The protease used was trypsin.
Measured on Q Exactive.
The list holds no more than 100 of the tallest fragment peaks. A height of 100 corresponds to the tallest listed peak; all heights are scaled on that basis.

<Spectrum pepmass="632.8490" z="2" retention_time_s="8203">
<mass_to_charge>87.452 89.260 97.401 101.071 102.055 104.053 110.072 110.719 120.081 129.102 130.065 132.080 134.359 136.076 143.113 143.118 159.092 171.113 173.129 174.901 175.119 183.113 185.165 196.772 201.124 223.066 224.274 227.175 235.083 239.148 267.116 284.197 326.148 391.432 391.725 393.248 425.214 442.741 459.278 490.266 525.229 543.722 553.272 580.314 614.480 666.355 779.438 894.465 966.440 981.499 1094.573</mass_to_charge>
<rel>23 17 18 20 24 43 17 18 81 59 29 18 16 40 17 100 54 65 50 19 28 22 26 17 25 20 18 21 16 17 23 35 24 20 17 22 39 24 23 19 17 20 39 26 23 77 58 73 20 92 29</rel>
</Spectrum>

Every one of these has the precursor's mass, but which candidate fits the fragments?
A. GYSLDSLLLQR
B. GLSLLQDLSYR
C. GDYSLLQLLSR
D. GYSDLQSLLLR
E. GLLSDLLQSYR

E, namely GLLSDLLQSYR. The b and y ions that match come to 1 for A, 5 for B, 1 for C, 1 for D and 10 for E.

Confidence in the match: 0.99
Peak assignments:
  143.118 a2
  981.499 y8
  666.355 y5
  894.465 y7
  171.113 b2
  779.438 y6
  173.129 LS-CO internal
  136.076 imm Y
  553.272 y4
  425.214 y3
  284.197 b3
  1094.573 y9
  175.119 y1
  201.124 LS internal
  183.113 LS-H2O internal
  227.175 LL internal
  101.071 imm Q